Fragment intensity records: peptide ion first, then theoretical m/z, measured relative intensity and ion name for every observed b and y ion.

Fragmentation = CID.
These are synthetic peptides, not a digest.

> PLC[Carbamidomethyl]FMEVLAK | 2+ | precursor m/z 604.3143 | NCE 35
211.14 = 11 <b2+>
218.15 = 4 <y2+>
280.18 = 2 <y5++>
331.23 = 5 <y3+>
345.70 = 1 <y6++>
371.17 = 18 <b3+>
419.23 = 1 <y7++>
430.30 = 9 <y4+>
499.25 = 9 <y8++>
518.24 = 5 <b4+>
555.79 = 4 <y9++>
559.34 = 8 <y5+>
649.28 = 3 <b5+>
690.39 = 16 <y6+>
778.33 = 8 <b6+>
837.45 = 42 <y7+>
877.39 = 9 <b7+>
990.48 = 7 <b8+>
997.48 = 100 <y8+>
1061.52 = 7 <b9+>
1110.57 = 11 <y9+>

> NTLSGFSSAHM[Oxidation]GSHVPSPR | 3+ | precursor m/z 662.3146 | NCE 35
216.10 = 4 <b2+>
272.17 = 1 <y2+>
278.17 = 1 <y5++>
329.18 = 3 <b3+>
346.70 = 1 <y6++>
359.20 = 1 <y3+>
390.21 = 1 <y7++>
416.21 = 3 <b4+>
418.72 = 1 <y8++>
456.26 = 11 <y4+>
473.24 = 1 <b5+>
492.24 = 1 <y9++>
501.74 = 1 <b10++>
555.32 = 2 <y5+>
560.77 = 4 <y10++>
575.25 = 1 <b11++>
596.29 = 3 <y11++>
620.30 = 2 <b6+>
639.80 = 9 <y12++>
683.32 = 15 <y13++>
692.38 = 1 <y6+>
707.34 = 2 <b7+>
715.81 = 3 <b14++>
756.85 = 10 <y14++>
765.34 = 8 <b15++>
779.42 = 1 <y7+>
785.36 = 41 <y15++>
794.37 = 1 <b8+>
828.88 = 100 <y16++>
836.44 = 1 <y8+>
857.39 = 1 <b17++>
865.41 = 1 <b9+>
885.42 = 55 <y17++>
935.95 = 1 <y18++>
983.47 = 1 <y9+>
1002.46 = 1 <b10+>
1120.53 = 1 <y10+>
1149.50 = 1 <b11+>
1191.57 = 1 <y11+>
1206.52 = 1 <b12+>
1293.55 = 1 <b13+>
1430.61 = 1 <b14+>

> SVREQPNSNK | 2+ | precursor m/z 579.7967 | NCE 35
187.11 = 1 <b2+>
261.16 = 9 <y2+>
280.15 = 1 <y5++>
343.21 = 8 <b3+>
344.17 = 2 <y6++>
348.19 = 9 <y3+>
349.19 = 1 <b6++>
406.21 = 3 <b7++>
408.70 = 1 <y7++>
449.72 = 4 <b8++>
462.23 = 4 <y4+>
472.25 = 21 <b4+>
486.75 = 8 <y8++>
506.74 = 5 <b9++>
536.28 = 4 <y9++>
559.28 = 49 <y5+>
600.31 = 100 <b5+>
687.34 = 5 <y6+>
697.36 = 5 <b6+>
811.41 = 29 <b7+>
816.38 = 6 <y7+>
898.44 = 18 <b8+>
972.49 = 3 <y8+>
1012.48 = 24 <b9+>
1071.55 = 1 <y9+>

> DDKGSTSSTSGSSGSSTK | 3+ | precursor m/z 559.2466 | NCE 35
168.10 = 1 <y3++>
231.06 = 4 <b2+>
240.13 = 3 <y5++>
248.16 = 5 <y2+>
252.11 = 1 <b5++>
302.63 = 1 <b6++>
327.16 = 4 <y7++>
335.19 = 7 <y3+>
346.15 = 1 <b7++>
359.16 = 5 <b3+>
399.19 = 21 <y9++>
416.18 = 5 <b4+>
422.22 = 36 <y4+>
440.19 = 35 <b9++>
449.71 = 19 <y10++>
479.25 = 72 <y5+>
483.70 = 61 <b10++>
493.23 = 31 <y11++>
503.21 = 43 <b5+>
512.21 = 36 <b11++>
555.73 = 2 <b12++>
566.28 = 30 <y6+>
587.27 = 5 <y13++>
599.25 = 32 <b13++>
604.26 = 7 <b6+>
627.76 = 13 <b14++>
653.31 = 43 <y7+>
659.29 = 3 <y15++>
671.27 = 12 <b15++>
691.29 = 33 <b7+>
710.33 = 100 <y8+>
765.31 = 17 <b17++>
778.32 = 16 <b8+>
780.85 = 11 <y17++>
797.36 = 48 <y9+>
879.37 = 15 <b9+>
898.41 = 7 <y10+>
966.40 = 2 <b10+>
985.44 = 1 <y11+>
1023.42 = 3 <b11+>
1197.49 = 1 <b13+>

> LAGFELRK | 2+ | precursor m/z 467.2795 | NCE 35
147.11 = 3 <y1+>
185.13 = 17 <b2+>
242.15 = 8 <b3+>
273.17 = 1 <y4++>
303.21 = 4 <y2+>
346.71 = 3 <y5++>
375.22 = 100 <y6++>
389.22 = 3 <b4+>
394.23 = 2 <b7++>
410.74 = 87 <y7++>
416.30 = 21 <y3+>
518.26 = 3 <b5+>
545.34 = 32 <y4+>
631.34 = 1 <b6+>
692.41 = 12 <y5+>
749.43 = 82 <y6+>
787.45 = 12 <b7+>
820.47 = 12 <y7+>

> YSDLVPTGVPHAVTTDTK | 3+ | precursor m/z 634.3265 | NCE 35
182.10 = 1 <y3++>
248.16 = 3 <y2+>
251.10 = 2 <b2+>
283.15 = 1 <y5++>
363.19 = 1 <y3+>
366.13 = 6 <b3+>
368.20 = 1 <y7++>
436.73 = 1 <y8++>
464.24 = 1 <y4+>
479.21 = 7 <b4+>
485.25 = 2 <y9++>
534.79 = 3 <y10++>
563.30 = 3 <y11++>
565.28 = 1 <y5+>
578.28 = 41 <b5+>
613.82 = 3 <y12++>
619.31 = 2 <b12++>
662.35 = 100 <y13++>
668.85 = 1 <b13++>
675.33 = 1 <b6+>
711.88 = 33 <y14++>
719.37 = 1 <b14++>
735.39 = 1 <y7+>
768.43 = 7 <y15++>
776.38 = 1 <b7+>
825.94 = 24 <y16++>
827.41 = 9 <b16++>
833.40 = 1 <b8+>
869.45 = 6 <y17++>
872.45 = 1 <y8+>
932.47 = 1 <b9+>
969.50 = 7 <y9+>
1029.53 = 1 <b10+>
1068.57 = 1 <y10+>
1125.59 = 1 <y11+>
1166.58 = 1 <b11+>
1226.64 = 1 <y12+>
1323.69 = 1 <y13+>
1336.69 = 1 <b13+>

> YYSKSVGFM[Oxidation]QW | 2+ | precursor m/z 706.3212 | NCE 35
205.10 = 2 <y1+>
315.15 = 17 <b5++>
327.13 = 25 <b2+>
333.16 = 19 <y2+>
393.20 = 1 <b7++>
414.17 = 12 <b3+>
480.19 = 70 <y3+>
499.74 = 1 <y8++>
540.25 = 3 <b9++>
542.26 = 10 <b4+>
543.26 = 13 <y9++>
604.28 = 26 <b10++>
624.79 = 14 <y10++>
627.26 = 16 <y4+>
629.29 = 15 <b5+>
684.28 = 81 <y5+>
728.36 = 79 <b6+>
783.35 = 16 <y6+>
785.38 = 20 <b7+>
870.38 = 23 <y7+>
932.45 = 66 <b8+>
998.48 = 17 <y8+>
1079.49 = 35 <b9+>
1085.51 = 100 <y9+>
1207.55 = 24 <b10+>
1248.57 = 2 <y10+>

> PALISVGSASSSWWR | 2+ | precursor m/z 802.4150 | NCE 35
282.18 = 15 <b3+>
361.20 = 9 <y2+>
395.27 = 15 <b4+>
440.21 = 1 <y7++>
482.30 = 8 <b5+>
512.24 = 1 <y9++>
547.28 = 11 <y3+>
561.77 = 1 <y10++>
581.37 = 8 <b6+>
605.29 = 2 <y11++>
634.31 = 18 <y4+>
638.39 = 5 <b7+>
661.83 = 1 <y12++>
718.37 = 5 <y13++>
721.34 = 18 <y5+>
725.42 = 4 <b8+>
796.46 = 1 <b9+>
808.37 = 30 <y6+>
879.41 = 26 <y7+>
883.49 = 7 <b10+>
966.44 = 29 <y8+>
970.52 = 4 <b11+>
1023.46 = 100 <y9+>
1057.55 = 4 <b12+>
1122.53 = 29 <y10+>
1209.56 = 61 <y11+>
1243.63 = 6 <b13+>
1322.65 = 14 <y12+>
1429.71 = 4 <b14+>
1435.73 = 4 <y13+>
1506.77 = 1 <y14+>

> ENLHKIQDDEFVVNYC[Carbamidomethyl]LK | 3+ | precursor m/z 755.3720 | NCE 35
244.09 = 1 <b2+>
260.20 = 2 <y2+>
292.15 = 1 <y4++>
349.17 = 1 <y5++>
357.18 = 1 <b3+>
398.70 = 1 <y6++>
420.23 = 6 <y3+>
432.24 = 2 <b7++>
448.24 = 2 <y7++>
489.75 = 6 <b8++>
494.24 = 3 <b4+>
521.77 = 4 <y8++>
547.27 = 12 <b9++>
583.29 = 18 <y4+>
586.29 = 2 <y9++>
611.79 = 11 <b10++>
622.33 = 4 <b5+>
643.81 = 2 <y10++>
685.32 = 30 <b11++>
697.33 = 49 <y5+>
734.86 = 63 <b12++>
765.35 = 1 <y12++>
784.39 = 23 <b13++>
796.40 = 100 <y6+>
821.89 = 1 <y13++>
841.41 = 10 <b14++>
863.47 = 3 <b7+>
885.94 = 10 <y14++>
895.47 = 43 <y7+>
922.94 = 5 <b15++>
954.47 = 12 <y15++>
978.50 = 2 <b8+>
1002.96 = 2 <b16++>
1011.01 = 3 <y16++>
1042.54 = 26 <y8+>
1059.50 = 14 <b17++>
1093.53 = 2 <b9+>
1171.58 = 8 <y9+>
1222.57 = 3 <b10+>
1286.61 = 5 <y10+>
1369.64 = 1 <b11+>
1401.64 = 2 <y11+>
1468.71 = 1 <b12+>
1529.69 = 1 <y12+>

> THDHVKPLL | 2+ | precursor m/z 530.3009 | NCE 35
235.67 = 1 <y4++>
239.11 = 26 <b2+>
245.19 = 4 <y2+>
246.10 = 2 <b4++>
285.20 = 1 <y5++>
342.24 = 41 <y3+>
354.14 = 18 <b3+>
359.69 = 2 <b6++>
408.21 = 6 <b7++>
411.25 = 3 <y7++>
464.75 = 100 <b8++>
470.33 = 21 <y4+>
479.78 = 20 <y8++>
491.20 = 28 <b4+>
569.40 = 7 <y5+>
590.27 = 41 <b5+>
706.46 = 29 <y6+>
718.36 = 42 <b6+>
815.42 = 1 <b7+>
821.49 = 34 <y7+>
928.50 = 2 <b8+>

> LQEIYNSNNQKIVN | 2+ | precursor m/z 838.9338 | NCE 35
242.15 = 3 <b2+>
345.21 = 3 <y3+>
371.19 = 23 <b3+>
473.31 = 11 <y4+>
484.28 = 21 <b4+>
597.30 = 2 <y10++>
601.37 = 6 <y5+>
647.34 = 16 <b5+>
653.84 = 1 <y11++>
666.83 = 21 <b11++>
715.41 = 22 <y6+>
718.36 = 5 <y12++>
723.37 = 100 <b12++>
761.38 = 13 <b6+>
772.91 = 82 <b13++>
782.39 = 4 <y13++>
829.45 = 8 <y7+>
848.41 = 3 <b7+>
916.48 = 22 <y8+>
962.46 = 15 <b8+>
1030.53 = 33 <y9+>
1076.50 = 6 <b9+>
1193.59 = 36 <y10+>
1204.56 = 26 <b10+>
1306.68 = 12 <y11+>
1332.65 = 18 <b11+>
1435.72 = 12 <y12+>
1445.74 = 34 <b12+>
1544.81 = 2 <b13+>

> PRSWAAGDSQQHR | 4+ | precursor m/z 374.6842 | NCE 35
127.58 = 1 <b2++>
147.42 = 1 <y3+++>
156.59 = 1 <y2++>
171.10 = 2 <b3++>
175.12 = 7 <y1+>
219.11 = 1 <y5+++>
220.62 = 1 <y3++>
254.16 = 5 <b2+>
257.46 = 1 <y6+++>
264.14 = 24 <b4++>
276.46 = 3 <y7+++>
284.65 = 10 <y4++>
299.66 = 24 <b5++>
300.14 = 34 <y8+++>
312.18 = 9 <y2+>
323.82 = 6 <y9+++>
328.17 = 43 <y5++>
335.18 = 13 <b6++>
341.19 = 7 <b3+>
363.69 = 4 <b7++>
385.68 = 13 <y6++>
385.85 = 13 <y10+++>
414.19 = 70 <y7++>
414.86 = 43 <y11+++>
421.20 = 22 <b8++>
440.24 = 12 <y3+>
441.21 = 54 <b12+++>
449.71 = 100 <y8++>
464.72 = 33 <b9++>
466.89 = 6 <y12+++>
485.23 = 28 <y9++>
527.27 = 15 <b4+>
528.75 = 6 <b10++>
568.30 = 2 <y4+>
578.27 = 1 <y10++>
592.78 = 1 <b11++>
598.31 = 20 <b5+>
621.78 = 1 <y11++>
655.33 = 1 <y5+>
661.31 = 1 <b12++>
669.35 = 2 <b6+>
726.37 = 1 <b7+>
770.35 = 1 <y6+>
827.38 = 1 <y7+>
841.40 = 1 <b8+>
898.41 = 1 <y8+>

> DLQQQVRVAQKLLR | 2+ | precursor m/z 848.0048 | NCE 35
288.20 = 1 <y2+>
357.18 = 1 <b3+>
401.29 = 1 <y3+>
414.28 = 1 <y7++>
484.27 = 1 <b8++>
485.24 = 1 <b4+>
492.33 = 1 <y8++>
519.79 = 1 <b9++>
529.38 = 2 <y4+>
541.86 = 1 <y9++>
605.89 = 2 <y10++>
613.29 = 1 <b5+>
647.86 = 1 <b11++>
657.44 = 1 <y5+>
669.92 = 2 <y11++>
704.41 = 4 <b12++>
712.36 = 2 <b6+>
728.48 = 5 <y6+>
733.95 = 5 <y12++>
760.95 = 3 <b13++>
790.49 = 100 <y13++>
827.55 = 7 <y7+>
868.46 = 3 <b7+>
967.53 = 3 <b8+>
983.65 = 1 <y8+>
1038.57 = 3 <b9+>
1082.72 = 1 <y9+>
1166.63 = 4 <b10+>
1210.77 = 1 <y10+>
1294.72 = 2 <b11+>
1338.83 = 1 <y11+>
1407.81 = 1 <b12+>
1466.89 = 1 <y12+>
1520.89 = 6 <b13+>

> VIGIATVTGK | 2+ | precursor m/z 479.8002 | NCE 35
147.11 = 1 <y1+>
204.13 = 1 <y2+>
213.16 = 25 <b2+>
253.15 = 1 <y5++>
270.18 = 6 <b3+>
288.67 = 1 <y6++>
305.18 = 2 <y3+>
345.21 = 1 <y7++>
383.27 = 14 <b4+>
404.25 = 2 <y4+>
430.27 = 3 <y9++>
454.30 = 5 <b5+>
505.30 = 6 <y5+>
555.35 = 1 <b6+>
576.34 = 31 <y6+>
654.42 = 2 <b7+>
689.42 = 3 <y7+>
746.44 = 100 <y8+>
755.47 = 1 <b8+>
812.49 = 2 <b9+>
859.52 = 2 <y9+>